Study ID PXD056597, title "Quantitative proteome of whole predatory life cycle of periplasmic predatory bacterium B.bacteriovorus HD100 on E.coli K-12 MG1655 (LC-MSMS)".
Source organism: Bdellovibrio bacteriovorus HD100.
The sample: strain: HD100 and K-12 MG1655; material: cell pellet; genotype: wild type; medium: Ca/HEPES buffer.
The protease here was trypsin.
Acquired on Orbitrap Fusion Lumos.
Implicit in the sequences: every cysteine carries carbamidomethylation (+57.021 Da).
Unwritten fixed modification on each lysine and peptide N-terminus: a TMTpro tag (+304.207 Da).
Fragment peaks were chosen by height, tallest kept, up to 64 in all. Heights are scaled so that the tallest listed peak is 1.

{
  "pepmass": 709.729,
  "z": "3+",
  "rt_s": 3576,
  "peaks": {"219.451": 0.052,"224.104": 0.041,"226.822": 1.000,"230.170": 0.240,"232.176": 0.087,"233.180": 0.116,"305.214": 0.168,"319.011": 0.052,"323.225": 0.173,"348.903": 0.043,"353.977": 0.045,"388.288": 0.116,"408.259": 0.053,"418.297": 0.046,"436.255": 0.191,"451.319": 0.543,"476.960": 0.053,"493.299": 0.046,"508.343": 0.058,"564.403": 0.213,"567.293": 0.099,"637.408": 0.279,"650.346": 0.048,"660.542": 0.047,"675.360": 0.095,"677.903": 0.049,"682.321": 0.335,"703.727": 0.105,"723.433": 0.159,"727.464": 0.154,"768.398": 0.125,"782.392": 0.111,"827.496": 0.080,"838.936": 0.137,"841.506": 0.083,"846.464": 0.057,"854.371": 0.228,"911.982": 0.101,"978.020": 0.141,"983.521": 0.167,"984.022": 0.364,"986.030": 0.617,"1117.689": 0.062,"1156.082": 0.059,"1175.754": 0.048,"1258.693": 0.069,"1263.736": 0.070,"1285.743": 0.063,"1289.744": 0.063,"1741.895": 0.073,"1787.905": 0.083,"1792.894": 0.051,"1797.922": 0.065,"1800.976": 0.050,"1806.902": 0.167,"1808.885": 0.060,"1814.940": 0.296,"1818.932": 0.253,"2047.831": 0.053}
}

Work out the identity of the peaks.
451.319 (y1), 564.403 (y2), 727.464 (y3), 841.506 (y4), 637.408 (y5²⁺), 723.433 (y7²⁺), 846.464 (y9²⁺), 436.255 (b1), 567.293 (b2), 682.321 (b3), 854.371 (b5), 782.392 (b8²⁺), 838.936 (b9²⁺), 408.259 (a1), 703.727 (precursor-H2O³⁺), 305.214 (cleaved tag)

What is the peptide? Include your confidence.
{"MMDGDKNYIK": "99%"}

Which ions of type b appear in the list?
b1, b2, b3, b5, b8 and b9.

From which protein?
Probable chemoreceptor glutamine deamidase CheD (cheD, Q6MJE9), residues 95 to 104.